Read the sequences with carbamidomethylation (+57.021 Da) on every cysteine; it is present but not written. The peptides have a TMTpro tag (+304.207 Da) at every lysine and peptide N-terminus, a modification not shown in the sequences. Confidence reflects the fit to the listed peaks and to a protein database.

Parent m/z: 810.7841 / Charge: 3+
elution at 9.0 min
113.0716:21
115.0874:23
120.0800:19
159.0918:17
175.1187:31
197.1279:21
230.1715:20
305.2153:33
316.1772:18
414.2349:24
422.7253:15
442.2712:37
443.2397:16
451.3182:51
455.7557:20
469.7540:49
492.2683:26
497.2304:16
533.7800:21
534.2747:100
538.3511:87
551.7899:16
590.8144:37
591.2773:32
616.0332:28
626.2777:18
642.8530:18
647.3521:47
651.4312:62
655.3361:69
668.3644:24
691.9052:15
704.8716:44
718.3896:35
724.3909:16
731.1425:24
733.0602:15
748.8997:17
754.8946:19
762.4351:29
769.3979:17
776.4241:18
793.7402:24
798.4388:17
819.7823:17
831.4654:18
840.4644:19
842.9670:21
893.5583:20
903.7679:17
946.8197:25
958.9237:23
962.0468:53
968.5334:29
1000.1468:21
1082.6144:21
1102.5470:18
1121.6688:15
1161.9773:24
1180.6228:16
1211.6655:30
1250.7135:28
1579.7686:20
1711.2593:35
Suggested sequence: HPEAAQEIEVELELSK
Certainty: 0.99
Modifications: only the fixed ones
Theoretical neutral mass: 2429.3299 Da
Explained intensity: 41%
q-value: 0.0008
Source protein: KIF-binding protein (KIFBP, Q96EK5)
Protein positions: 586-601
Protein's organism: Homo sapiens
Explained peaks:
113.0716:21 [unknown]
115.0874:23 [unknown]
120.0800:19 [unknown]
159.0918:17 [unknown]
175.1187:31 [unknown]
197.1279:21 [unknown]
230.1715:20 [unknown]
305.2153:33 [whole tag]
316.1772:18 [unknown]
414.2349:24 [unknown]
422.7253:15 [unknown]
442.2712:37 [b1]
443.2397:16 [unknown]
451.3182:51 [y1]
455.7557:20 [unknown]
469.7540:49 [b6++]
492.2683:26 [unknown]
497.2304:16 [internal-PEAAQ]
533.7800:21 [unknown]
534.2747:100 [b7++]
538.3511:87 [y2]
551.7899:16 [unknown]
590.8144:37 [b8++]
591.2773:32 [unknown]
616.0332:28 [unknown]
626.2777:18 [internal-PEAAQE]
642.8530:18 [unknown]
647.3521:47 [unknown]
651.4312:62 [y3]
655.3361:69 [b9++]
668.3644:24 [b3]
691.9052:15 [unknown]
704.8716:44 [b10++]
718.3896:35 [unknown]
724.3909:16 [unknown]
731.1425:24 [unknown]
733.0602:15 [unknown]
748.8997:17 [unknown]
754.8946:19 [unknown]
762.4351:29 [unknown]
769.3979:17 [b11++]
776.4241:18 [unknown]
793.7402:24 [unknown]
798.4388:17 [unknown]
819.7823:17 [unknown]
831.4654:18 [unknown]
840.4644:19 [unknown]
842.9670:21 [unknown]
893.5583:20 [y5]
903.7679:17 [unknown]
946.8197:25 [unknown]
958.9237:23 [unknown]
962.0468:53 [unknown]
968.5334:29 [unknown]
1000.1468:21 [unknown]
1082.6144:21 [unknown]
1102.5470:18 [unknown]
1121.6688:15 [y7]
1161.9773:24 [unknown]
1180.6228:16 [b8]
1211.6655:30 [unknown]
1250.7135:28 [y8]
1579.7686:20 [unknown]
1711.2593:35 [unknown]

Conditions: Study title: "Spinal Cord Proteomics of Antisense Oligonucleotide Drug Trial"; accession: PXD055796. The biological source of the sample is Homo sapiens. Recorded for this sample: run type: fraction series; material: spinal cord tissue; extract: high-pH reversed-phase peptide fraction; fraction: 55. For digestion, trypsin was used. Mass spectrometer: Orbitrap Astral. Fragmentation method: HCD.